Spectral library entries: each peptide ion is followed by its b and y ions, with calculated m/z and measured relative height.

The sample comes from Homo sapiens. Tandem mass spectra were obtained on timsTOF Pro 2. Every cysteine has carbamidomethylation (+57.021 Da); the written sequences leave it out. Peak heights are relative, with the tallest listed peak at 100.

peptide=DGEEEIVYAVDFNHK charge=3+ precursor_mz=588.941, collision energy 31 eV
284.172=100 "y2"
302.098=32 "b3"
380.193=96 "y6++"
415.711=75 "y7++"
431.141=78 "b4"
497.243=70 "y8++"
545.283=32 "y4"
546.777=94 "y9++"
560.183=52 "b5"
660.310=61 "y5"
667.841=84 "y11++"
673.268=52 "b6"
732.362=30 "y12++"
759.378=88 "y6"
830.416=72 "y7"
935.399=58 "b8"
993.479=57 "y8"

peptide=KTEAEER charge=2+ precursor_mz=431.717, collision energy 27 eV
304.162=47 "y2"
433.204=87 "y3"
504.241=25 "y4"
633.284=100 "y5"
734.332=85 "y6"

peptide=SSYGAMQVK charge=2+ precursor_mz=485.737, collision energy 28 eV
246.181=63 "y2"
374.240=51 "y3"
395.156=49 "b4"
466.193=34 "b5"
505.280=38 "y4"
576.317=30 "y5"
597.234=13 "b6"
633.339=100 "y6"
796.402=46 "y7"
883.434=11 "y8"

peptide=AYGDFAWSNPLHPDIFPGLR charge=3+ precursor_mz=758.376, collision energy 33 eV
235.108=100 "b2"
292.129=35 "b3"
407.156=61 "b4"
442.277=20 "y4"
457.758=50 "y8++"
526.288=26 "y9++"
554.225=44 "b5"
589.346=13 "y5"
625.262=9 "b6"
631.356=59 "y11++"
688.378=47 "y12++"
702.430=9 "y6"
731.894=44 "y13++"
811.341=21 "b7"
824.933=100 "y14++"
860.452=45 "y15++"
914.509=36 "y8"
933.986=49 "y16++"
991.500=24 "y17++"
1020.010=43 "y18++"
1164.652=21 "y10"

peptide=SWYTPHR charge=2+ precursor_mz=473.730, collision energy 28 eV
274.119=46 "b2"
312.178=21 "y2"
409.231=64 "y3"
510.278=52 "y4"
538.230=14 "b4"
673.342=100 "y5"
859.421=6 "y6"

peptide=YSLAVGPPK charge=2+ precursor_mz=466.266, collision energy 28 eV
244.166=43 "y2"
251.103=41 "b2"
341.218=50 "y3"
364.187=24 "b3"
398.240=100 "y4"
435.224=8 "b4"
497.308=55 "y5"
568.345=34 "y6"
591.314=8 "b6"
681.429=48 "y7"
768.461=51 "y8"

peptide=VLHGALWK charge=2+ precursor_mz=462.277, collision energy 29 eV
333.192=86 "y2"
350.219=68 "b3"
407.240=68 "b4"
446.276=36 "y3"
478.277=74 "b5"
517.313=31 "y4"
574.335=100 "y5"
591.361=55 "b6"
711.394=88 "y6"
777.441=11 "b7"
824.478=47 "y7"